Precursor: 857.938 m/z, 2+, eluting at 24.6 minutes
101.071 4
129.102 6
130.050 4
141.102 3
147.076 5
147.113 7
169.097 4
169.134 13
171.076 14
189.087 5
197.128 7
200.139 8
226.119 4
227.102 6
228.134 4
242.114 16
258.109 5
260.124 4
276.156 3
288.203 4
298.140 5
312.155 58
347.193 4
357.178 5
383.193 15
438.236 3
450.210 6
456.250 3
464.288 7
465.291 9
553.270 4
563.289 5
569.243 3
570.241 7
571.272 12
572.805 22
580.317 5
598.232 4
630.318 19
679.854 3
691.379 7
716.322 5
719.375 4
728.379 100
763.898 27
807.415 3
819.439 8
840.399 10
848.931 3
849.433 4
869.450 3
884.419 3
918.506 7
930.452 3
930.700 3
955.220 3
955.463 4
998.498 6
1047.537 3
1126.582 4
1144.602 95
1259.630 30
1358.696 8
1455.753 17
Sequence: TSAPVDPEVQKLCAEK
Confidence: 99%
Chemical formula: C73H123N19O26S; Explained intensity: 83%; Cleavages seen: 13 of 15; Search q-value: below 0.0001; Taxon: Akkermansia muciniphila; Order not fixed by the main ion series: P7-E8, L12-C13
Fragment annotation: 147.113 is y1, 276.156 is y2, 347.193 is y3, 563.289 is y5, 691.379 is y6, 819.439 is y7, 918.506 is y8, 1144.602 is y10, 572.805 is y10^2+, 1259.630 is y11, 630.318 is y11^2+, 1358.696 is y12, 679.854 is y12^2+, 1455.753 is y13, 728.379 is y13^2+, 763.898 is y14^2+, 807.415 is y15^2+, 189.087 is b2, 260.124 is b3, 357.178 is b4, 456.250 is b5, 571.272 is b6, 129.102 is y1-18, 1126.582 is y10-18, 719.375 is y13-18^2+, 171.076 is b2-18, 242.114 is b3-18, 438.236 is b5-18, 848.931 is precursor-18^2+, 849.433 is precursor-17^2+, 141.102 is internal-AP-28, 169.097 is internal-AP, 169.134 is internal-PV-28, 197.128 is internal-PV, 200.139 is internal-VQ-28, 227.102 is internal-PE, 228.134 is internal-VQ, 312.155 is internal-PVD, 383.193 is internal-APVD, 101.071 is imm(Q)

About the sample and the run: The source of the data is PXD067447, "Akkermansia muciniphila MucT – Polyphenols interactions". The sample derives from Akkermansia muciniphila ATCC BAA-835. Sample conditions: strain: MucT (ATCC BAA-835); material: cells; medium: basal medium; treatment: vehicle control; time: 12 h. The protease used was trypsin. Recorded with HCD fragmentation (instrument: Orbitrap Exploris 480).